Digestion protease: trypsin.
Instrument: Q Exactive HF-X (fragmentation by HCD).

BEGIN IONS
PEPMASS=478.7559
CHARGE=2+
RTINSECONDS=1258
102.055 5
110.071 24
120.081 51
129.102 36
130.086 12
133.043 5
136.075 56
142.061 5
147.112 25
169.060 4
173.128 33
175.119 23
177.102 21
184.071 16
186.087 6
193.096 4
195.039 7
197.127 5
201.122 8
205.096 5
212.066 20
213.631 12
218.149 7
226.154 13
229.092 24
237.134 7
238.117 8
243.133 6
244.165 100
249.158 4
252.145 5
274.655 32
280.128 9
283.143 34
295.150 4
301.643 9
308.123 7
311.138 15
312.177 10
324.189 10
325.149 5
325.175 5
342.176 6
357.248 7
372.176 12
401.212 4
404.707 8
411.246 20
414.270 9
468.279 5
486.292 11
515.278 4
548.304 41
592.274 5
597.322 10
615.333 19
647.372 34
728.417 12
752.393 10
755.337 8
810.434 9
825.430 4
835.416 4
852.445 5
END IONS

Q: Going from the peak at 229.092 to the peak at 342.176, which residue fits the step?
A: They sit 113.084 apart, and that matches leucine or isoleucine (L/I) (residue mass 113.084).

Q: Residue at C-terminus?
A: K = lysine.

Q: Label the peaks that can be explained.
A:
y1: 147.112
y2: 244.165
y3: 357.248
y4: 486.292
y5: 615.333
y6: 728.417
b2: 229.092
b3: 342.176
y1-H2O: 129.102
y1-NH3: 130.086
y2-H2O: 226.154
y4-H2O: 468.279
y5-H2O: 597.322
y7-NH3: 825.430
b2-NH3: 212.066
b3-NH3: 325.149
internal-LEE: 372.176
immonium E: 102.055

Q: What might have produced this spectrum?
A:
* NNLEEIPK (99%)

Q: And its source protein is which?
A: Biglycan (bgn, Q9IB75), residues 148 to 155; it is shared, with other genes numbering 4.

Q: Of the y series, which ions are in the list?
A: y1, y2, y3, y4, y5 and y6.

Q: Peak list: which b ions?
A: b2 and b3.